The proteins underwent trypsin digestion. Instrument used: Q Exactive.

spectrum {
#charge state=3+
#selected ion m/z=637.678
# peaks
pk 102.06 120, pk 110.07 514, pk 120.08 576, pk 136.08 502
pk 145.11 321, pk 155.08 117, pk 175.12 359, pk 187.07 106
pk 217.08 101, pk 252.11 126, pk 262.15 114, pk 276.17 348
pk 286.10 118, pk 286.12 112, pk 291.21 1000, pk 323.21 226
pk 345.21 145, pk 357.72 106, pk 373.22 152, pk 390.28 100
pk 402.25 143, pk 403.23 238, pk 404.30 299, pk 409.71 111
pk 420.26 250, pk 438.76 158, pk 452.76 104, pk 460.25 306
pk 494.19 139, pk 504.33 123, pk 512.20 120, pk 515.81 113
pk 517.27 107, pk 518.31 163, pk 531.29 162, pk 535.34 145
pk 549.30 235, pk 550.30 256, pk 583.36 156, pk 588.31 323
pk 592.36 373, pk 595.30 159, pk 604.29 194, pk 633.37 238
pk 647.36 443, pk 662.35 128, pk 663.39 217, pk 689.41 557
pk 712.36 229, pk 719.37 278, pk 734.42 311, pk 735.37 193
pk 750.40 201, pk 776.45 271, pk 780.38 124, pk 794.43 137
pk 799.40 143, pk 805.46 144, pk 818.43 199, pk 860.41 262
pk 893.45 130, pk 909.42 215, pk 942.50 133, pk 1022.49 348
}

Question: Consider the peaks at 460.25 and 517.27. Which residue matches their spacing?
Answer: Difference 57.02, in line with glycine (G) (residue mass 57.02).

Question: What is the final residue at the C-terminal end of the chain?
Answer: Lysine (K).

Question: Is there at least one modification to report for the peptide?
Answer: Yes, the peptide bears an iTRAQ 4-plex tag on the N-terminus, deamidation on N3 and an iTRAQ 4-plex tag on K16.

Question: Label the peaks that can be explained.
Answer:
ion	m/z
y1	291.21
y2	404.30
y3	535.34
y4	592.36
y5	689.41
y5 2+	345.21
y6	776.45
b3	460.25
b4	517.27
b5	588.31
b8	893.45
b9	1022.49
y3-NH3	518.31
internal PGM	286.12
immonium E	102.06
immonium F	120.08
intact tag	145.11

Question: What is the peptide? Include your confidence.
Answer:
1) (+144.10)-VTN(+0.98)GAFTGEISPGMIK(+144.10) - 95%

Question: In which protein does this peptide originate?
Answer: Triosephosphate isomerase (Tpi1, P17751), residues 70 to 85.

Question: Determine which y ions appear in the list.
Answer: y1, y2, y3, y4, y5 and y6.